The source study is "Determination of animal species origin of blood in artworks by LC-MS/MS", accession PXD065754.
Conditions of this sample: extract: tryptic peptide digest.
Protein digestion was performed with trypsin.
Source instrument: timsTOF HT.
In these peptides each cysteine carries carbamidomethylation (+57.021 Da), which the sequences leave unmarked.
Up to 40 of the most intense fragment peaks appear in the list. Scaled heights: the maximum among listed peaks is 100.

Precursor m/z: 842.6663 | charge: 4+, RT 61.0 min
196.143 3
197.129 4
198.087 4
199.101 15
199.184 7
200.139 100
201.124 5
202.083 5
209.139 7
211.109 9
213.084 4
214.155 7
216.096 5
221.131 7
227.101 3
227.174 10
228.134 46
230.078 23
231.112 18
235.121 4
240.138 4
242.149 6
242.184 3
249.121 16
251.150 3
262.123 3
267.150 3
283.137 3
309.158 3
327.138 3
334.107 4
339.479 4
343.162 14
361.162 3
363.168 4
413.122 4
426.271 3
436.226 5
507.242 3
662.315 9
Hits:
#1 NLDNIKNTFAQLSELHCDKLHVDPENFR (0.60)
Neutral mass: 3366.636 Da
Explained peaks: 198.087 = int(NT-H2O), 200.139 = a2, 201.124 = int(LS), 211.109 = b2-NH3, 213.084 = int(DP), 214.155 = int(QL-CO), 216.096 = int(NT), 227.101 = int(PE), 228.134 = b2, 231.112 = int(TF-H2O), 242.149 = int(QL), 242.184 = int(IK), 249.121 = int(TF), 251.150 = int(LH), 283.137 = y4 2+, 343.162 = b3, 413.122 = int(HCD), 436.226 = y3, 507.242 = y8 2+, 662.315 = y5